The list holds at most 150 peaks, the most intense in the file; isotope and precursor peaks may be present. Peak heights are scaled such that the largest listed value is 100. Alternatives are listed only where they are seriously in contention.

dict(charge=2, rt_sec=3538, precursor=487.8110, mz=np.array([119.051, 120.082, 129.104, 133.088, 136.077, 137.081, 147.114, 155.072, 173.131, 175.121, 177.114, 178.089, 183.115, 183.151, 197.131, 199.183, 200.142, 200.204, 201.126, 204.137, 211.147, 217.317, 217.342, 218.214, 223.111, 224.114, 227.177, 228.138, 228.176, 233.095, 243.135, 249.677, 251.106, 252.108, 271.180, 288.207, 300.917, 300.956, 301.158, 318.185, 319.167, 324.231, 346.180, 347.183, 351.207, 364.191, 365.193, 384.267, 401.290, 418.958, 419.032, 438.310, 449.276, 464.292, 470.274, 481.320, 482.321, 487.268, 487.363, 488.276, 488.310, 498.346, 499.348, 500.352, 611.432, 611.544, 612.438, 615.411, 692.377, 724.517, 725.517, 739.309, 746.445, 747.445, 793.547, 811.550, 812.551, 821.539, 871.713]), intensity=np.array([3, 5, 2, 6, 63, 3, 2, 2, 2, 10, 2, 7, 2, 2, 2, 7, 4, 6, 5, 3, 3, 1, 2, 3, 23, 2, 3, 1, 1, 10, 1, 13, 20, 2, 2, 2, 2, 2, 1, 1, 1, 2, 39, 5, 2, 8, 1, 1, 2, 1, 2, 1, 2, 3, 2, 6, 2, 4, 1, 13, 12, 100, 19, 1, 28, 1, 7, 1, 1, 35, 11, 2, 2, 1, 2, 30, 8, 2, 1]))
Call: YSLLPILR [confident, 99%]
Mods: none
Elemental formula: C47H79N11O11
Theoretical neutral mass: 973.5961 Da
Matched intensity: 81%
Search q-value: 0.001
Neutral mass: 973.607 Da
What each peak is: y1 175.121, y2 288.207, y3 401.290, y4 498.346, y4++ 249.677, y5 611.432, y6 724.517, y7 811.550, b2 251.106, b3 364.191, y2-NH3 271.180, y3-NH3 384.267, y4-NH3 481.320, y7-H2O 793.547, b2-H2O 233.095, b3-H2O 346.180, a2 223.111, int SL-CO 173.131, int SL-H2O 183.115, int LP-CO 183.151, int LL-CO 199.183, int SL 201.126, int LP 211.147, int LL 227.177, int LLP 324.231, imm. Y 136.077, imm. Y isotope 137.081, a2 isotope 224.114, b2 isotope 252.108, b3-H2O isotope 347.183, b3 isotope 365.193, y4-NH3 isotope 482.321, y4 isotope 499.348, y4 2nd isotope 500.352, y5 isotope 612.438, y6 isotope 725.517, y7 isotope 812.551

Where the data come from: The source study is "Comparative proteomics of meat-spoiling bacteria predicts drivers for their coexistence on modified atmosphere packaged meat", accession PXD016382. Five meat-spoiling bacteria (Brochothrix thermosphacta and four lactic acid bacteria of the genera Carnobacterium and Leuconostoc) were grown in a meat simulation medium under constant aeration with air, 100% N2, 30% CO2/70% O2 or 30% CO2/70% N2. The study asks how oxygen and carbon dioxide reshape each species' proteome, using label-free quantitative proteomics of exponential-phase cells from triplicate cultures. Sample details: material: bacterial cells; medium: meat simulation medium; time: exponential growth phase. Proteins were digested with trypsin. The fragmentation method was HCD, and the measurements were made on Q Exactive HF-X.